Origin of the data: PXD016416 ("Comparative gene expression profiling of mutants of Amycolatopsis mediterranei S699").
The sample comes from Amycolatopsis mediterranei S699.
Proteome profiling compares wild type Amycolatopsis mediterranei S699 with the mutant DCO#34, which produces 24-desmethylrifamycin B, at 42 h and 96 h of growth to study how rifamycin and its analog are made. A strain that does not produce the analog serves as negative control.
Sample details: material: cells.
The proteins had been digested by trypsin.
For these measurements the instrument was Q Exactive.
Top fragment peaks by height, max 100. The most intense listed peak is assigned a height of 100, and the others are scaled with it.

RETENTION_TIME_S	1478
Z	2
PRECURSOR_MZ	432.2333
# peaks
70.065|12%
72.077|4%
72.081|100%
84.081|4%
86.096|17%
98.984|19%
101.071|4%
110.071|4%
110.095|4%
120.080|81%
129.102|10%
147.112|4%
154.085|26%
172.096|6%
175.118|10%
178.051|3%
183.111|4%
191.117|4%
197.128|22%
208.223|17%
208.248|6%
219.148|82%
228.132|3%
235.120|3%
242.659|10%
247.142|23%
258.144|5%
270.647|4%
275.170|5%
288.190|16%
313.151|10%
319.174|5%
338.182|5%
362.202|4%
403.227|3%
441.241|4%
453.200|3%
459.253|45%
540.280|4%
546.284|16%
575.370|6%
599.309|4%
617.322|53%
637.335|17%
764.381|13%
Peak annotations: 147.112 -> y1 +K; 275.170 -> y2 +Q; 362.202 -> y3 +S; 459.253 -> y4 +P; 546.284 -> y5 +S; 617.322 -> y6 +A; 247.142 -> b2 +VF; 129.102 -> y1-H2O; 258.144 -> y2-NH3; 441.241 -> y4-H2O; 599.309 -> y6-H2O; 219.148 -> a2; 313.151 -> PSQ internal; 70.065 -> imm(P); 72.081 -> imm(V); 84.081 -> imm(K-NH3); 101.071 -> imm(Q); 120.080 -> imm(F)
Putative IDs:
  VFASPSQK - high, 99%
Modified residues: none
Formula: C39H62N10O12
Monoisotopic mass: 862.4549 Da
Mass error: -3.3 ppm
Intensity explained: 66%
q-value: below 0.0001
Species: Amycolatopsis mediterranei
Order taken from the database: V1-F2